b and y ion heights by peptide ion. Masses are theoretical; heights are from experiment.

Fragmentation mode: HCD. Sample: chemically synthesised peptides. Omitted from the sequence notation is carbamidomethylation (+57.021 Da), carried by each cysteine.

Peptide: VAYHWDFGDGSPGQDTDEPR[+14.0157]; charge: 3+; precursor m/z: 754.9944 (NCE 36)
189.135	24 = y1
286.187	100 = y2
415.230	35 = y3
471.235	20 = b4
514.736	55 = y9++
530.257	12 = y4
631.305	42 = y5
657.314	21 = b5
746.332	60 = y6
772.341	21 = b6
874.390	23 = y7
919.410	9 = b7
931.412	63 = y8
1028.464	41 = y9
1091.458	8 = b9
1235.512	9 = b11

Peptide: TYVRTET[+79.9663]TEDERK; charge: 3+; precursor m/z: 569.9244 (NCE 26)
147.113	5 = y1
265.118	39 = b2
274.145	11 = y4++
303.214	6 = y2
338.667	9 = y5++
375.693	7 = b6++
389.190	17 = y6++
432.257	22 = y3
520.288	11 = b4
547.283	27 = y4
672.793	13 = y10++
676.326	20 = y5
722.327	100 = y11++
750.378	17 = b6
803.859	22 = y12++

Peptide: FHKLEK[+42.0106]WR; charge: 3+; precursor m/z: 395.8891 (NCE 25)
175.119	4 = y1
266.156	8 = y3++
285.135	15 = b2
328.182	1 = b5++
361.198	15 = y2
387.219	1 = y5++
413.230	7 = b3
451.266	45 = y6++
519.796	100 = y7++
526.314	2 = b4
531.304	15 = y3
660.346	12 = y4
773.430	23 = y5
901.525	5 = y6

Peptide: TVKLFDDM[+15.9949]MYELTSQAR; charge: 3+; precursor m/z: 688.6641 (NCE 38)
175.119	46 = y1
201.123	22 = b2
246.156	12 = y2
329.218	3 = b3
374.215	12 = y3
410.216	8 = b7++
442.302	10 = b4
461.247	50 = y4
562.294	100 = y5
589.371	3 = b5
675.378	95 = y6
704.398	4 = b6
804.421	84 = y7
819.425	25 = b7
966.460	15 = b8
967.484	42 = y8
1097.501	3 = b9
1098.525	14 = y9

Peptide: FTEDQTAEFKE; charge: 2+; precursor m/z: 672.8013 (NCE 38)
148.060	12 = y1
249.123	98 = b2
276.155	100 = y2
423.224	96 = y3
493.193	11 = b4
552.266	38 = y4
623.304	42 = y5
724.351	36 = y6
852.410	11 = y7
967.437	34 = y8
1096.479	29 = y9
1197.527	18 = y10

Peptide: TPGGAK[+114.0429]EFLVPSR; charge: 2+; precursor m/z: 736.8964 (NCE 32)
175.119	28 = y1
199.108	8 = b2
313.151	7 = b4
359.204	100 = y3
458.272	20 = y4
571.356	17 = y5
626.326	8 = b6
637.846	14 = y11++
686.373	76 = y12++
718.425	28 = y6
847.467	37 = y7
902.437	8 = b8
1089.605	24 = y8
1114.589	18 = b10
1160.642	10 = y9
1217.664	18 = y10
1274.685	38 = y11

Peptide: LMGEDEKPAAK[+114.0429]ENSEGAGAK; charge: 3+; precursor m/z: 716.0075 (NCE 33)
147.113	7 = y1
245.132	20 = b2
275.171	8 = y3
302.153	6 = b3
346.208	3 = y4
403.230	14 = y5
532.273	5 = y6
552.768	4 = y10++
588.286	3 = y11++
619.305	12 = y7
672.331	24 = y13++
733.348	18 = y8
736.379	16 = y14++
800.900	14 = y15++
858.413	20 = y16++
862.390	24 = y9
922.935	11 = y17++
951.445	100 = y18++
1016.966	26 = y19++
1042.487	2 = b10
1104.528	10 = y10
1175.565	9 = y11
1246.602	7 = y12
1343.655	64 = y13

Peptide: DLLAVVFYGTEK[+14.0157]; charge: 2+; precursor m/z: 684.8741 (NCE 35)
161.128	11 = y1
229.118	100 = b2
290.171	14 = y2
342.202	69 = b3
391.219	12 = y3
413.239	37 = b4
448.240	38 = y4
512.308	8 = b5
611.304	43 = y5
758.372	76 = y6
857.440	84 = y7
956.509	57 = y8
1027.546	50 = y9
1140.630	13 = y10

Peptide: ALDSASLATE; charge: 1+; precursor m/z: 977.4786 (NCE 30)
185.128	30 = b2
249.108	33 = y2
300.155	41 = b3
387.187	58 = b4
458.225	27 = b5
545.257	100 = b6
658.341	39 = b7
729.378	16 = b8

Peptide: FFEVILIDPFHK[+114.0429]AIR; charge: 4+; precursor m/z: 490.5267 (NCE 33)
175.119	10 = y1
288.203	3 = y2
295.144	25 = b2
328.191	5 = y7+++
359.240	8 = y3
369.722	21 = y5++
424.187	41 = b3
443.256	11 = y6++
491.783	100 = y7++
523.255	30 = b4
549.296	50 = y8++
601.378	18 = y4
605.838	27 = y9++
636.339	11 = b5
662.380	17 = y10++
738.437	28 = y5
749.423	4 = b6
885.505	11 = y6
982.558	16 = y7
1097.585	6 = y8

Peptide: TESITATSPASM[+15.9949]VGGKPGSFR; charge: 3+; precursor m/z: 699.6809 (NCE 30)
231.098	4 = b2
318.130	49 = b3
403.219	8 = y8++
431.214	10 = b4
526.271	6 = y10++
532.261	9 = b5
563.294	39 = y5
569.787	6 = y11++
603.298	6 = b6
605.306	4 = y12++
653.832	84 = y13++
697.348	43 = y14++
747.872	66 = y15++
783.391	45 = y16++
805.432	25 = y8
833.914	100 = y17++
890.457	25 = y18++
904.500	12 = y9
1051.535	4 = y10
1138.567	5 = y11
1209.604	5 = y12
1306.657	8 = y13